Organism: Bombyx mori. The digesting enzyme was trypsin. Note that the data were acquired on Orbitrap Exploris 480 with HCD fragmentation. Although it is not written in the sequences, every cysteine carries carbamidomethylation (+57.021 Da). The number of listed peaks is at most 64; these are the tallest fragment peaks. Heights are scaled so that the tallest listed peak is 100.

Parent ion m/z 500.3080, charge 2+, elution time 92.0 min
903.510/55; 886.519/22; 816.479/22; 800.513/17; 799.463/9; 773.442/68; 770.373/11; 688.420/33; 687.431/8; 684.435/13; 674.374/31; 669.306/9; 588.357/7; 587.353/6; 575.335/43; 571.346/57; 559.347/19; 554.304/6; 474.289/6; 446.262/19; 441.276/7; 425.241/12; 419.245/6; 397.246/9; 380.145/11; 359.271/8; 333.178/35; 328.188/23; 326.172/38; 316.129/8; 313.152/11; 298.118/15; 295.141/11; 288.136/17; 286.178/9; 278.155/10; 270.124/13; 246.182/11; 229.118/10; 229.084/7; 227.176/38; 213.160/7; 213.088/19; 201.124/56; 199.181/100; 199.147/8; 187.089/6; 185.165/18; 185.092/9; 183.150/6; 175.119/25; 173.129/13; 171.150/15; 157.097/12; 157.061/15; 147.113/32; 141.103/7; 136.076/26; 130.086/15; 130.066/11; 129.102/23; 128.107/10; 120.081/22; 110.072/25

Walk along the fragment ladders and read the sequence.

At charge 2+, a precursor m/z of 500.3080 gives a neutral mass of 998.601 Da.

y series, C-terminal end first, starting from the mass of water plus a proton (19.018):
y1 147.113: +128.095 = K
y? 333.178: +186.065 = a gap that may be W, or A + D, or E + G (this step gives no order)
y? 446.262: +113.084 = L/I
y? 559.347: +113.085 = L/I
y? 674.374: +115.027 = D
y? 773.442: +99.068 = V
y? 886.519: +113.077 = L/I
Last y -> MH+ (whole peptide): 113.09 = L/I

Beginning at a proton (1.007), read the b ions from the N-terminus:
b2 227.176: +226.169 = a mass that would fit L/I + L/I
b4 441.276: +214.100 = a gap that may be D + V (this step gives no order)

So far the sequence reads LLVDLL<186.065>K, with masses in place of the unread parts. Any L could be I.

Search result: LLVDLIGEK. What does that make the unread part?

The gap of 186.065 is GE, calculated 186.064.
The peptide's calculated mass is 998.601 Da.

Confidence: confident
Fragment ions: 129.102 y1-H2O+; 130.086 y1-NH3+; 147.113 y1+; 199.181 a2+; 227.176 b2+; 328.188 int. LVD; 333.178 y3+; 441.276 b4+; 446.262 y4+; 559.347 y5+; 674.374 y6+; 773.442 y7+; 886.519 y8+